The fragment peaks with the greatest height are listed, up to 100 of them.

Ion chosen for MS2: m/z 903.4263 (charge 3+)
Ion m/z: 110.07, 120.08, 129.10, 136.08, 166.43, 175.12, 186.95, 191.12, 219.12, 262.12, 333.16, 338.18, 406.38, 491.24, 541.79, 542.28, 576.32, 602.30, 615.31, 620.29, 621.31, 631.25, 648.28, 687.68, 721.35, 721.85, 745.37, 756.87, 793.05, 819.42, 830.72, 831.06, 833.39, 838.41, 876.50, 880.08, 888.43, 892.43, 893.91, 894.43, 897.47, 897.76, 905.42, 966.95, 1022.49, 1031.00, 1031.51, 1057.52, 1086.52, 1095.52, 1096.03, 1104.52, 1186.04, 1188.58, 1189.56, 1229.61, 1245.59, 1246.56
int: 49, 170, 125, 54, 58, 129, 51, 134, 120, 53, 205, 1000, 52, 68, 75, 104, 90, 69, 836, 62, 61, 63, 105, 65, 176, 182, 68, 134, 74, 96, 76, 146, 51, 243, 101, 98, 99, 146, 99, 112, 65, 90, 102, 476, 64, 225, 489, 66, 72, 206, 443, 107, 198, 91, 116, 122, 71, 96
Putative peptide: AFNWEKEQYAPDFPVGYGRDYR
P(correct): 0.99
Chemical formula: C126H170N32O36 | Calculated monoisotopic mass: 2707.2455 Da | Precursor mass error: +4.3 ppm | Bond coverage: 12 of 21 | From protein: 4Fe-4S ferredoxin-type, iron-sulphur binding domain protein (DEACI_1723, A0A8S0X0I1) | Location: 127-148 | Taxon: Acididesulfobacillus acetoxydans | Measured neutral mass: 2707.257 Da | Stretches of unproven order: A1-F2, P11-D12, F13-D20
Annotation:
- F immonium, 120.08
- Y immonium, 136.08
- y(1), 175.12
- a(2), 191.12
- b(2), 219.12
- internal FN, 262.12
- b(3), 333.16
- y(2), 338.18
- y(10)^2, 615.31
- a(5), 620.29
- b(5)-NH3, 631.25
- b(5), 648.28
- y(12)^2, 721.35
- y(12)^2 13C, 721.85
- y(13)^2, 756.87
- y(20)^3, 830.72
- y(20)^3 13C, 831.06
- y(14)^2, 838.41
- y(15)-NH3^2, 893.91
- p-NH3^3, 897.76
- b(7), 905.42
- y(16)^2, 966.95
- y(17)-NH3^2, 1022.49
- y(17)^2, 1031.00
- y(17)^2 13C, 1031.51
- y(18)-H2O^2, 1086.52
- y(18)^2, 1095.52
- y(18)^2 13C, 1096.03
- b(20)^2, 1186.04
- y(19)^2, 1188.58
- y(10), 1229.61
- y(20)^2, 1245.59

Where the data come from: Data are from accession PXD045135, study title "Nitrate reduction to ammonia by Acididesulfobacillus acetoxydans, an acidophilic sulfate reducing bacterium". Organism: Acididesulfobacillus acetoxydans. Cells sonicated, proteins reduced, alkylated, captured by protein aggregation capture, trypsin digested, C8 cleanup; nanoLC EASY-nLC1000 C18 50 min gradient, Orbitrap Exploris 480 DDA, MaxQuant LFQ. Recorded for this sample: strain: DSM 29876; material: cells; medium: anoxic basal medium with glycerol and yeast extract; time: mid-exponential phase; treatment: nitrate as electron acceptor (20 mM nitrate). Proteolytic enzyme: trypsin. Tandem mass spectra were obtained on Orbitrap Exploris 480 by means of HCD fragmentation.